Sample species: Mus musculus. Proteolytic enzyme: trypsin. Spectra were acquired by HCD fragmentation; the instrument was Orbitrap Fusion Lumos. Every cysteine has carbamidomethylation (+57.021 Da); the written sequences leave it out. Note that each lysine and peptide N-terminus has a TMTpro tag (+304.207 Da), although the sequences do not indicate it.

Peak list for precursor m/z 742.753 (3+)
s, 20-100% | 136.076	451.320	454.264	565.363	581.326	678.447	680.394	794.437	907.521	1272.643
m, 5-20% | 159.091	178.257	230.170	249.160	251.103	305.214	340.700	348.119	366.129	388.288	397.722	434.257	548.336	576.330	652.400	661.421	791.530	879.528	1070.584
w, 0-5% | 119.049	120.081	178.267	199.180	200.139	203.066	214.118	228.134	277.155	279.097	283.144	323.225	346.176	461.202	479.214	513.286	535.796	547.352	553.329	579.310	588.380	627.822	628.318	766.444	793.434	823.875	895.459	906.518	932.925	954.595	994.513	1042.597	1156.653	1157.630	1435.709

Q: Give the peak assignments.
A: y1 +K at 451.320, y2 +N at 565.363, y3 +L at 678.447, y4 +I at 791.530, y5 +Y at 954.595, y7 +SD at 1156.653, b1 +E at 434.257, b2 +F at 581.326, b3 +V at 680.394, b4 +N at 794.437, b5 +L at 907.521, b6 +Y at 1070.584, b8 +SD at 1272.643, b9 +Y at 1435.709, y2-H2O at 547.352, y2-NH3 at 548.336, y3-NH3 at 661.421, a2 at 553.329, a3 at 652.400, a4 at 766.444, a5 at 879.528, int(NL-CO) at 200.139, int(SD) at 203.066, int(VN) at 214.118, int(NL) at 228.134, int(LY-CO) at 249.160, int(YS) at 251.103, int(LY) at 277.155, int(DY) at 279.097, int(YSD-H2O) at 348.119, int(YSD) at 366.129, int(LYSD) at 479.214, immonium F at 120.081, immonium Y at 136.076, tag ion at 305.214

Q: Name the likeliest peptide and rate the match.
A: EFVNLYSDYILNK
Confidence: 99%

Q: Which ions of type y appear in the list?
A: y1, y2, y3, y4, y5 and y7.

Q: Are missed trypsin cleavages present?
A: No site was missed.